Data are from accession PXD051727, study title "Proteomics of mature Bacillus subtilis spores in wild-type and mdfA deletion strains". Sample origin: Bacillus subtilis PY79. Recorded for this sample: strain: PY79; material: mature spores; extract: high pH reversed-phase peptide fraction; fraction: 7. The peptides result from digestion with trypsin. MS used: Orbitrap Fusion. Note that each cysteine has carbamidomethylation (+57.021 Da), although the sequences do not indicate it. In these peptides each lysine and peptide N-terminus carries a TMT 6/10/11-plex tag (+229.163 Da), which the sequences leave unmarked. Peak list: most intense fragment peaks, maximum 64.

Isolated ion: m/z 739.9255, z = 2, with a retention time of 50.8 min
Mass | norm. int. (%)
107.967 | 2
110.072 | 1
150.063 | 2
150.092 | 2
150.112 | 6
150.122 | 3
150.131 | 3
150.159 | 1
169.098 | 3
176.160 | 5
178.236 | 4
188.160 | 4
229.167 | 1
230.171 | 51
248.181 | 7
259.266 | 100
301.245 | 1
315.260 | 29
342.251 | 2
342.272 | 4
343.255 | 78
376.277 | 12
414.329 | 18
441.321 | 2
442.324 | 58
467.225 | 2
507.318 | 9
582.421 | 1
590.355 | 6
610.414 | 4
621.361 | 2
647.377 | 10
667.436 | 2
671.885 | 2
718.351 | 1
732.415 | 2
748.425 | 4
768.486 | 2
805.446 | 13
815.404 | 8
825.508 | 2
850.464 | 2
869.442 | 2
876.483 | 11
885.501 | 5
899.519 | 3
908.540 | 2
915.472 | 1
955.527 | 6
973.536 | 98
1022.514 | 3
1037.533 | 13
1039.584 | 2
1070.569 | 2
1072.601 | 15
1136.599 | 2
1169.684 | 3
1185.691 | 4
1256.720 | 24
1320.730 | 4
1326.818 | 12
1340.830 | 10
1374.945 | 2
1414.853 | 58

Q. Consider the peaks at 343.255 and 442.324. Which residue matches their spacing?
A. The gap amounts to 99.069; the matching residue is valine (V) at residue mass 99.068.

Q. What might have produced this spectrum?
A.
1. LVPAGTGM(+15.99)MK	98%

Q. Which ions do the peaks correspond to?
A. 230.171 [cleaved tag] | 315.260 [a1] | 343.255 [b1] | 376.277 [y1] | 414.329 [a2] | 442.324 [b2] | 507.318 [y2] | 582.421 [a4] | 590.355 [y3-CH4SO] | 610.414 [b4] | 647.377 [y4-CH4SO] | 667.436 [b5] | 748.425 [y5-CH4SO] | 768.486 [b6] | 805.446 [y6-CH4SO] | 825.508 [b7] | 869.442 [y6] | 876.483 [y7-CH4SO] | 908.540 [b8-CH4SO] | 973.536 [y8-CH4SO] | 1037.533 [y8] | 1039.584 [b9-CH4SO] | 1072.601 [y9-CH4SO] | 1136.599 [y9]

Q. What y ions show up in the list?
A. y1, y2, y6, y8 and y9.

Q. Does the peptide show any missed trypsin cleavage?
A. The peptide contains none.